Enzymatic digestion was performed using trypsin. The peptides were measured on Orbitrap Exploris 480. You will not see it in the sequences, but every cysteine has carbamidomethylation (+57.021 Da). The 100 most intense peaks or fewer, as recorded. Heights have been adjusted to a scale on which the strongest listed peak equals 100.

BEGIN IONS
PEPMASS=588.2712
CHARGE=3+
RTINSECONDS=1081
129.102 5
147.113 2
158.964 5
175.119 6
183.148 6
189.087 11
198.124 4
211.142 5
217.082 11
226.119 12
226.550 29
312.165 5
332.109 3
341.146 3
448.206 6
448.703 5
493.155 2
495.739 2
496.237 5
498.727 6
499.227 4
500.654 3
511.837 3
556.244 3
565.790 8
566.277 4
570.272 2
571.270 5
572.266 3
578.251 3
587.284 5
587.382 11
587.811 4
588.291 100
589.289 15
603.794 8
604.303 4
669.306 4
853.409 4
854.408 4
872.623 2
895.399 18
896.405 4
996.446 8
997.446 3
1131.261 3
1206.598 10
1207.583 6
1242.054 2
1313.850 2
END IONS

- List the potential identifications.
  #1 SEDPQPITPENENHR, near certain, 99%

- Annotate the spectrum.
  895.399 → y7
217.082 → b2
189.087 → a2
996.446 → y8
603.794 → y10 2+
448.206 → y7 2+
498.727 → y8 2+
175.119 → y1
896.405 → y7 isotope
499.227 → y8 2+ isotope
669.306 → y5
332.109 → b3
341.146 → internal DPQ
997.446 → y8 isotope

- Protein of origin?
  Peptidase S9 prolyl oligopeptidase catalytic domain-containing protein (FOMPIDRAFT_1024913, S8DYX2, Fomitopsis schrenkii), residues 105 to 119.

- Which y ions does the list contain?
  y1, y5, y7, y8 and y10.